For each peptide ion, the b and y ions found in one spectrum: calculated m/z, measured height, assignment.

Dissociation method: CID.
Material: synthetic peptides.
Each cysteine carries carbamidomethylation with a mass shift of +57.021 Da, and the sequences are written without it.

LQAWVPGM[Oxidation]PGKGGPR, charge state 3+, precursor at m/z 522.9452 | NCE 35
#1 165.100/1 y3++
#2 175.119/1 y1
#3 242.150/12 b2
#4 272.172/1 y2
#5 286.169/1 y6++
#6 313.187/6 b3
#7 329.193/1 y3
#8 334.696/1 y7++
#9 386.215/1 y4
#10 408.213/1 y8++
#11 436.724/2 y9++
#12 485.250/39 y10++
#13 499.266/4 b4
#14 514.310/5 y5
#15 534.785/16 y11++
#16 571.331/1 y6
#17 591.310/1 b11++
#18 598.335/5 b5
#19 619.821/1 b12++
#20 627.824/18 y12++
#21 648.332/1 b13++
#22 663.343/100 y13++
#23 668.384/1 y7
#24 695.388/1 b6
#25 696.858/1 b14++
#26 727.372/2 y14++
#27 752.409/1 b7
#28 815.419/1 y8
#29 872.441/1 y9
#30 899.444/1 b8
#31 969.493/1 y10

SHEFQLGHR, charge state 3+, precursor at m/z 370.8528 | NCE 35
#1 113.053/1 b2++
#2 156.593/13 y2++
#3 175.119/55 y1
#4 177.574/1 b3++
#5 185.103/19 y3++
#6 225.098/47 b2
#7 241.645/26 y4++
#8 251.108/1 b4++
#9 312.178/33 y2
#10 315.138/51 b5++
#11 354.141/19 b3
#12 369.199/2 y3
#13 379.209/10 y6++
#14 400.190/3 b7++
#15 443.730/72 y7++
#16 468.720/4 b8++
#17 482.283/100 y4
#18 501.209/26 b4
#19 512.260/4 y8++
#20 610.342/2 y5
#21 629.268/84 b5
#22 742.352/4 b6
#23 799.373/2 b7

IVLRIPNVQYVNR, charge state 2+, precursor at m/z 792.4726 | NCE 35
#1 289.162/1 y2
#2 326.244/3 b3
#3 346.745/1 b6++
#4 388.230/2 y3
#5 403.766/1 b7++
#6 446.735/1 y7++
#7 453.300/1 b8++
#8 482.345/34 b4
#9 495.262/2 y8++
#10 517.329/5 b9++
#11 551.294/7 y4
#12 595.429/11 b5
#13 598.861/7 b10++
#14 629.854/3 y10++
#15 648.395/2 b11++
#16 679.352/11 y5
#17 686.396/7 y11++
#18 692.482/2 b6
#19 705.417/1 b12++
#20 735.931/6 y12++
#21 778.421/7 y6
#22 806.525/6 b7
#23 892.464/3 y7
#24 905.593/10 b8
#25 989.516/100 y8
#26 1033.652/21 b9
#27 1102.600/37 y9
#28 1196.715/12 b10
#29 1258.702/1 y10
#30 1295.783/11 b11
#31 1371.786/1 y11
#32 1409.826/16 b12

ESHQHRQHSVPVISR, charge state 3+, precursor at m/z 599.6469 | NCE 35
#1 175.119/2 y1
#2 177.574/1 b3++
#3 217.082/1 b2
#4 241.603/1 b4++
#5 262.151/3 y2
#6 286.182/4 y5++
#7 310.133/8 b5++
#8 354.141/4 b3
#9 375.235/3 y3
#10 379.232/3 y7++
#11 388.183/1 b6++
#12 447.761/9 y8++
#13 452.213/5 b7++
#14 474.303/4 y4
#15 482.199/6 b4
#16 511.791/34 y9++
#17 520.742/21 b8++
#18 564.258/17 b9++
#19 571.356/100 y5
#20 589.841/58 y10++
#21 613.792/13 b10++
#22 619.258/4 b5
#23 658.371/65 y11++
#24 662.319/3 b11++
#25 670.425/23 y6
#26 711.853/2 b12++
#27 722.400/41 y12++
#28 757.457/35 y7
#29 768.395/7 b13++
#30 775.359/4 b6
#31 790.929/5 y13++
#32 811.911/4 b14++
#33 834.445/5 y14++
#34 894.516/6 y8
#35 903.418/3 b7
#36 1022.574/3 y9
#37 1040.477/1 b8
#38 1178.675/1 y10
#39 1226.577/1 b10